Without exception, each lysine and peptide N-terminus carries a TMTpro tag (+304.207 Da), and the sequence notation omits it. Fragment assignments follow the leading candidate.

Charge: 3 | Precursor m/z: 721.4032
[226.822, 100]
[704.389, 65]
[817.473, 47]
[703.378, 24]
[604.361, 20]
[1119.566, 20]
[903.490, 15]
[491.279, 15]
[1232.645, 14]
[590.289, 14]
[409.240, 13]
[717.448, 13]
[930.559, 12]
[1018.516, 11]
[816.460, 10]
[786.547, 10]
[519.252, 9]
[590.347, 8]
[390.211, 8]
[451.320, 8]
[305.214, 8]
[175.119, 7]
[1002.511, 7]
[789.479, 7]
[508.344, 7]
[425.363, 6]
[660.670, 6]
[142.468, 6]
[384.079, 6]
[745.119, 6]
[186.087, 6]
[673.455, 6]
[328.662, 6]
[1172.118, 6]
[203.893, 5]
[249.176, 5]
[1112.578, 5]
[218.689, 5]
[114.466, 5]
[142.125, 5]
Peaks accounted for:
175.119: y1
390.211: y3
519.252: y4
590.289: y5
703.378: y6
816.460: y7
903.490: y8
1018.516: y9
1119.566: y10
1232.645: y11
590.347: b3
704.389: b4
817.473: b5
930.559: b6
789.479: a5
305.214: whole tag
Match: EVGNLLLTDSLLAETNR
Reliability: near certain, 98%
Modifications: only the fixed ones | Elemental formula: C87[13C]7H161N23[15N]2O32 | Error: -1.7 ppm | Share of listed intensity explained: 50% | Cleavages seen: 13 of 16 | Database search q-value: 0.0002 | Order not shown by the fragments: E1-G3, T15-N16

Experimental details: Proteins were subjected to digestion with trypsin. The experiment used Orbitrap Fusion Lumos as its mass spectrometer.